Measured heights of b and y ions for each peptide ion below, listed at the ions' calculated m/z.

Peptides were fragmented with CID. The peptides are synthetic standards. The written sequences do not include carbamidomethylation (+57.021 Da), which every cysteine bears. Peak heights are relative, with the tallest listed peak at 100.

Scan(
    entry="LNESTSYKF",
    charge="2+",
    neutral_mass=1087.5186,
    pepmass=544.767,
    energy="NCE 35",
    ions=[(166.086, 19.0, "y1"), (228.134, 41.0, "b2"), (294.181, 27.0, "y2"), (357.177, 30.0, "b3"), (431.203, 2.0, "y7²⁺"), (444.209, 19.0, "b4"), (457.245, 14.0, "y3"), (462.227, 40.0, "b8²⁺"), (488.225, 5.0, "y8²⁺"), (632.289, 6.0, "b6"), (645.324, 29.0, "y5"), (732.356, 58.0, "y6"), (795.352, 20.0, "b7"), (861.399, 100.0, "y7"), (923.447, 46.0, "b8"), (975.442, 17.0, "y8")]
)

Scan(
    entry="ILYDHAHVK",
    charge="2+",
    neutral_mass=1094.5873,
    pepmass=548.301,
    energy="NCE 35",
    ions=[(227.175, 23.0, "b2"), (227.642, 4.0, "y4²⁺"), (246.181, 8.0, "y2"), (296.172, 8.0, "y5²⁺"), (353.685, 3.0, "y6²⁺"), (383.240, 10.0, "y3"), (390.239, 2.0, "b3"), (425.714, 23.0, "b7²⁺"), (435.217, 100.0, "y7²⁺"), (454.277, 15.0, "y4"), (475.248, 7.0, "b8²⁺"), (491.759, 64.0, "y8²⁺"), (505.266, 15.0, "b4"), (591.336, 38.0, "y5"), (642.325, 7.0, "b5"), (706.363, 29.0, "y6"), (713.362, 8.0, "b6"), (850.421, 15.0, "b7"), (869.426, 96.0, "y7"), (949.489, 22.0, "b8"), (982.510, 5.0, "y8")]
)

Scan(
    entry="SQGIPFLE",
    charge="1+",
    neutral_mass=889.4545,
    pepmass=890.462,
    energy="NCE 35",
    ions=[(261.145, 2.0, "y2"), (386.203, 2.0, "b4"), (408.213, 2.0, "y3"), (505.266, 100.0, "y4"), (618.350, 2.0, "y5"), (630.325, 8.0, "b6"), (675.371, 3.0, "y6"), (743.409, 21.0, "b7")]
)

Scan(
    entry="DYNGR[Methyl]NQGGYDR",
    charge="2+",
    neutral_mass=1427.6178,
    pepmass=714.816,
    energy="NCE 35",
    ions=[(279.098, 2.0, "b2"), (367.664, 1.0, "b6²⁺"), (450.162, 1.0, "b4"), (490.239, 1.0, "y8²⁺"), (510.231, 3.0, "y4"), (518.750, 1.0, "y9²⁺"), (567.252, 10.0, "y5"), (570.247, 1.0, "b10²⁺"), (575.771, 1.0, "y10²⁺"), (657.303, 100.0, "y11²⁺"), (695.311, 3.0, "y6"), (809.354, 9.0, "y7"), (862.380, 1.0, "b7"), (919.402, 1.0, "b8"), (976.423, 3.0, "b9"), (1139.486, 8.0, "b10"), (1254.513, 21.0, "b11")]
)

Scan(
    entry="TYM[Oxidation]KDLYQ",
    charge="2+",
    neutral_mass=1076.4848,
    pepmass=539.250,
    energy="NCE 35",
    ions=[(265.118, 23.0, "b2"), (310.140, 26.0, "y2"), (407.194, 5.0, "y6²⁺"), (412.154, 3.0, "b3"), (423.224, 2.0, "y3"), (466.215, 6.0, "b7²⁺"), (488.726, 10.0, "y7²⁺"), (655.276, 3.0, "b5"), (666.346, 20.0, "y5"), (768.360, 29.0, "b6"), (813.381, 100.0, "y6"), (931.423, 78.0, "b7")]
)

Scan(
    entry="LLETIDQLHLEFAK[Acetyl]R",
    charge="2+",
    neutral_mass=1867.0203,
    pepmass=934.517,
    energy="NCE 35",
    ions=[(345.224, 5.0, "y2"), (356.218, 4.0, "b3"), (416.262, 13.0, "y3"), (457.266, 7.0, "b4"), (471.761, 2.0, "y7²⁺"), (528.303, 2.0, "y8²⁺"), (563.330, 48.0, "y4"), (570.350, 3.0, "b5"), (592.333, 3.0, "y9²⁺"), (649.846, 7.0, "y10²⁺"), (685.377, 8.0, "b6"), (692.373, 61.0, "y5"), (706.388, 9.0, "y11²⁺"), (756.912, 50.0, "y12²⁺"), (762.409, 3.0, "b13²⁺"), (805.457, 66.0, "y6"), (813.435, 9.0, "b7"), (821.433, 34.0, "y13²⁺"), (877.975, 15.0, "y14²⁺"), (926.519, 20.0, "b8"), (942.516, 100.0, "y7"), (1055.600, 43.0, "y8"), (1063.578, 38.0, "b9"), (1176.662, 37.0, "b10"), (1183.658, 53.0, "y9"), (1298.685, 78.0, "y10"), (1305.705, 38.0, "b11"), (1411.769, 11.0, "y11"), (1452.773, 15.0, "b12"), (1512.817, 7.0, "y12"), (1523.810, 9.0, "b13"), (1641.859, 4.0, "y13"), (1693.916, 16.0, "b14")]
)

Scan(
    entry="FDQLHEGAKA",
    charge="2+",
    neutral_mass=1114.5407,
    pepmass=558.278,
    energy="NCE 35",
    ions=[(218.150, 11.0, "y2"), (238.129, 3.0, "y5²⁺"), (263.103, 16.0, "b2"), (289.187, 2.0, "y3"), (306.659, 3.0, "y6²⁺"), (346.208, 21.0, "y4"), (363.201, 3.0, "y7²⁺"), (385.677, 3.0, "b6²⁺"), (391.161, 28.0, "b3"), (414.188, 5.0, "b7²⁺"), (427.230, 27.0, "y8²⁺"), (449.706, 9.0, "b8²⁺"), (475.251, 44.0, "y5"), (484.743, 46.0, "y9²⁺"), (504.245, 21.0, "b4"), (513.754, 56.0, "b9²⁺"), (612.310, 71.0, "y6"), (641.304, 30.0, "b5"), (725.394, 42.0, "y7"), (770.347, 32.0, "b6"), (827.368, 10.0, "b7"), (853.453, 19.0, "y8"), (898.405, 100.0, "b8"), (968.480, 6.0, "y9"), (1026.500, 2.0, "b9")]
)

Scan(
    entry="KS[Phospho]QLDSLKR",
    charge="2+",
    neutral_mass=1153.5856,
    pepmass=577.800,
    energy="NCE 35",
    ions=[(175.119, 17.0, "y1"), (269.125, 1.0, "b4²⁺"), (296.101, 6.0, "b2"), (303.214, 7.0, "y2"), (326.639, 2.0, "b5²⁺"), (366.224, 2.0, "y6²⁺"), (416.298, 8.0, "y3"), (430.253, 5.0, "y7²⁺"), (490.744, 1.0, "b8²⁺"), (503.330, 81.0, "y4"), (513.753, 100.0, "y8²⁺"), (537.243, 21.0, "b4"), (618.357, 16.0, "y5"), (652.270, 41.0, "b5"), (731.441, 9.0, "y6"), (739.302, 2.0, "b6"), (852.386, 5.0, "b7"), (859.500, 40.0, "y7"), (980.481, 25.0, "b8"), (1026.498, 14.0, "y8")]
)

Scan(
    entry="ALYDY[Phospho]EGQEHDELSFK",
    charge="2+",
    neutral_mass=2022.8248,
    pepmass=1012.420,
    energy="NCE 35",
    ions=[(294.181, 3.0, "y2"), (348.192, 1.0, "b3"), (381.213, 17.0, "y3"), (463.219, 4.0, "b4"), (494.297, 12.0, "y4"), (566.767, 2.0, "y9²⁺"), (595.278, 5.0, "y10²⁺"), (623.340, 27.0, "y5"), (701.253, 1.0, "b11²⁺"), (706.248, 7.0, "b5"), (738.367, 20.0, "y6"), (765.775, 3.0, "b12²⁺"), (781.314, 49.0, "y12²⁺"), (822.317, 5.0, "b13²⁺"), (835.291, 10.0, "b6"), (838.827, 46.0, "y13²⁺"), (865.833, 3.0, "b14²⁺"), (875.426, 29.0, "y7"), (892.312, 3.0, "b7"), (920.359, 100.0, "y14²⁺"), (939.367, 11.0, "b15²⁺"), (976.901, 9.0, "y15²⁺"), (1004.468, 18.0, "y8"), (1020.371, 1.0, "b8"), (1132.527, 8.0, "y9"), (1149.414, 9.0, "b9"), (1189.548, 50.0, "y10"), (1286.473, 13.0, "b10"), (1318.591, 22.0, "y11"), (1401.500, 31.0, "b11"), (1530.542, 16.0, "b12"), (1561.621, 9.0, "y12"), (1643.626, 23.0, "b13"), (1676.648, 6.0, "y13"), (1730.658, 3.0, "b14"), (1839.711, 2.0, "y14"), (1877.727, 2.0, "b15")]
)